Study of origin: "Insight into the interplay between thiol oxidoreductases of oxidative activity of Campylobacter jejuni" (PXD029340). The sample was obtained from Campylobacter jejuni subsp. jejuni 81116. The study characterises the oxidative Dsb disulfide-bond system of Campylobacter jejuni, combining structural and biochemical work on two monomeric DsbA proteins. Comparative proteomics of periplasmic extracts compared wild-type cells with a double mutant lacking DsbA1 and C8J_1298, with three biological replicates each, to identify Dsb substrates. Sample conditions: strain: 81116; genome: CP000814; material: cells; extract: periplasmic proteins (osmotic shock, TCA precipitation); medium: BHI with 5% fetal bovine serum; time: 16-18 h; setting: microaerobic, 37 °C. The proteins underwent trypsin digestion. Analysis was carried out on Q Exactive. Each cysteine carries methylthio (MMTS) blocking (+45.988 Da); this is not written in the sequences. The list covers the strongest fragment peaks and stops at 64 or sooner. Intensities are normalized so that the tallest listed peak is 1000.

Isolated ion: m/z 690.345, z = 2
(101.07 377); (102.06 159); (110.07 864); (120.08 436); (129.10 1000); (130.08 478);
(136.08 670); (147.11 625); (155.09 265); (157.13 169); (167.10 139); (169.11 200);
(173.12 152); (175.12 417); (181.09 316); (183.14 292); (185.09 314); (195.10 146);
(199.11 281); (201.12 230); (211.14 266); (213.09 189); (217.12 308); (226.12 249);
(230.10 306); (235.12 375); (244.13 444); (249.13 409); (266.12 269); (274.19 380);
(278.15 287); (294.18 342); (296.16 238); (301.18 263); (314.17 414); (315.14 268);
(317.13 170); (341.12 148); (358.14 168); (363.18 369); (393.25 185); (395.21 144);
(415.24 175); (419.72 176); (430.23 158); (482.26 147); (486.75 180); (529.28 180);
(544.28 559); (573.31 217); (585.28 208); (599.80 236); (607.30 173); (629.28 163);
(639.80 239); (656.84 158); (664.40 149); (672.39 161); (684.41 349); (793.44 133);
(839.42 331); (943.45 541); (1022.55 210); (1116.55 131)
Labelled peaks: y1 (147.11); y2 (294.18); y3 (393.25); y6 (664.40); y7 (793.44); y9 (1022.55); b3 (358.14); immonium Q (101.07); immonium F (120.08)
Assignment: NDQTQEATVVFK (prob. 0.90)
Formula: C59H94N16O22
Calculated mass: 1378.6729 Da
Bond coverage: 6 of 11
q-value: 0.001
Observed mass: 1378.675 Da
Residues whose order the peaks leave open: N1-Q3, T4-Q5, A7-V9